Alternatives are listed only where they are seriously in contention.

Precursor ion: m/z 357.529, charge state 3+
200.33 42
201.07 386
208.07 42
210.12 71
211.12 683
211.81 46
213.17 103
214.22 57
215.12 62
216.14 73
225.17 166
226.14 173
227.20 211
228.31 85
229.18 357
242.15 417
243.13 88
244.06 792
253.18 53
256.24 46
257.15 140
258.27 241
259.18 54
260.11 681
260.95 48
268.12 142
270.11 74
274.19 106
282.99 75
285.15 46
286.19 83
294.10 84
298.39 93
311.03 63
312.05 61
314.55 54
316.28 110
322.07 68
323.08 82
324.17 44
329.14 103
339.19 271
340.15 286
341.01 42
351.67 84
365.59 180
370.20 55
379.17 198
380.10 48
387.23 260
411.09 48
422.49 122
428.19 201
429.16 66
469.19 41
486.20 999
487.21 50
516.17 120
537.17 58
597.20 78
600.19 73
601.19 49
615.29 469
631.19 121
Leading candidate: QVLVDHGFR
Probability: 99%
Calculated monoisotopic mass: 1069.5669 Da | Matched intensity: 25% | Cleavages seen: 6 of 8 | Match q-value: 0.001 | Protein match: UvrABC system protein B (uvrB, P37954) | Location: 359-367 | Neutral mass: 1069.565 Da | Residues whose order the peaks leave open: Q1-V2, F8-R9
Annotated peaks: [(322.07, "y2"), (379.17, "y3"), (516.17, "y4"), (631.19, "y5"), (316.28, "y5++"), (365.59, "y6++"), (244.06, "y6+++"), (422.49, "y7++"), (323.08, "b3-H2O"), (211.12, "y5+++ or b2-NH3"), (351.67, "precursor-H2O+++"), (380.10, "y3 isotope")]

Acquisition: Derived from Bacillus subtilis subsp. subtilis NCIB 3610 = ATCC 6051 = DSM 10. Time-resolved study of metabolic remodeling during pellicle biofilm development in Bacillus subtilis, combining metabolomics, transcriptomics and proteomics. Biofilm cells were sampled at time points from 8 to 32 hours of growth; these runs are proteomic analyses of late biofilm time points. Conditions of this sample: strain: NCIB 3610; material: pellicle biofilm cells; time: 28 h. Protease for the digest: trypsin. The fragments were produced by HCD. The fragment scans are low resolution (about ±0.5 m/z).